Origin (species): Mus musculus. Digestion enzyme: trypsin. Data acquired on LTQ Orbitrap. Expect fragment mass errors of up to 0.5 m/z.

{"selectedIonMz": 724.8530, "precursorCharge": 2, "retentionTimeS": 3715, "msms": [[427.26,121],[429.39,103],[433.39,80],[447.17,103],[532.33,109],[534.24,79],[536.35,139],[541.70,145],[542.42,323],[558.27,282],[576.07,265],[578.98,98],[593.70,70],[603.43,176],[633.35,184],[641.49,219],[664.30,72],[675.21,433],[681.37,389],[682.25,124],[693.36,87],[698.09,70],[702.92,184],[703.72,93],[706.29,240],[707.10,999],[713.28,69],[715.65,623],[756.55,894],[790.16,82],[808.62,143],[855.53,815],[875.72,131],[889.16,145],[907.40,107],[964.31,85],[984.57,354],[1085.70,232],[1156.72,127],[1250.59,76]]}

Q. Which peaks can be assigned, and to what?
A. y3 = 427.26; y4 = 542.42; y5 = 641.49; y6 = 756.55; y7 = 855.53; y8 = 984.57; y9 = 1085.70; y10 = 1156.72; y10++ = 578.98; b6 = 693.36; b8 = 907.40; y9-H2O++ = 534.24; b4-H2O = 447.17; b11-H2O = 1250.59; precursor-H2O++ = 715.65

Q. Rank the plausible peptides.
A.
  EYATEVDVDFVR(+6) (0.99)

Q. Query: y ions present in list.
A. y3, y4, y5, y6, y7, y8, y9 and y10.

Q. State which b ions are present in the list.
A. b6 and b8.